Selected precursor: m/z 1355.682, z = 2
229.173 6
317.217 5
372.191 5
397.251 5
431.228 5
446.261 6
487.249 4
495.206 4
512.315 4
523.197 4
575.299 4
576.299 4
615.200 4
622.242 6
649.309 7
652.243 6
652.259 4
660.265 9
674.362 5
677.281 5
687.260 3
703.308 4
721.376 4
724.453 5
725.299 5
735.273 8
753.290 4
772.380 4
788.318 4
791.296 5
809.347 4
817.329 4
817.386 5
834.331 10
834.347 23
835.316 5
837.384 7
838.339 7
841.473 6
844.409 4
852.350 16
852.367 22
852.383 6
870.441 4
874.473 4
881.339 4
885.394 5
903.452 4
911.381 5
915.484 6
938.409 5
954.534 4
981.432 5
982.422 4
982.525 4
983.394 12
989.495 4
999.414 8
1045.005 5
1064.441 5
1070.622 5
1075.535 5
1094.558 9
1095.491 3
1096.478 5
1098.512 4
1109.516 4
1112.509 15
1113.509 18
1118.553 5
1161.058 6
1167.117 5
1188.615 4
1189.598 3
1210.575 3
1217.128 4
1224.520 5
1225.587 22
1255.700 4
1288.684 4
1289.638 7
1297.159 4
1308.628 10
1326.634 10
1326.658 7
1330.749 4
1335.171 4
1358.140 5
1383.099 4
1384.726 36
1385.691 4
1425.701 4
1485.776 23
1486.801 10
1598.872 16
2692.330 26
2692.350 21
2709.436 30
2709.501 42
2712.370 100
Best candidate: MNNYETVFILTPVLSDAQVEEAVK (high)
Mods: none
Formula: C121H192N28O40S
Cleavages seen: 14 of 23
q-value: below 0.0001
Residues the ladder does not order: M1-Y4, P12-V13, S15-Q18, A22-K24
Marked peaks:
y3: 317.217
y4: 446.261
y5: 575.299
y6: 674.362
y10: 1075.535
y11: 1188.615
y13: 1384.726
y14: 1485.776
y15: 1598.872
b4: 523.197
b5: 652.243
b6: 753.290
b7: 852.350
b8: 999.414
b9: 1112.509
b10: 1225.587
b11: 1326.634
y21-H2O^2: 1167.117
b6-H2O: 735.273
b7-H2O: 834.347
b7-NH3: 835.316
b8-H2O: 981.432
b9-NH3: 1095.491
b11-H2O: 1308.628
b9 13C: 1113.509

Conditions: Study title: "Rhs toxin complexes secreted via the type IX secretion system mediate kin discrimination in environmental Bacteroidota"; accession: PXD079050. The biological source of the sample is Chryseobacterium nematophagum. Digestion protease: trypsin. Instrument for these spectra: timsTOF HT.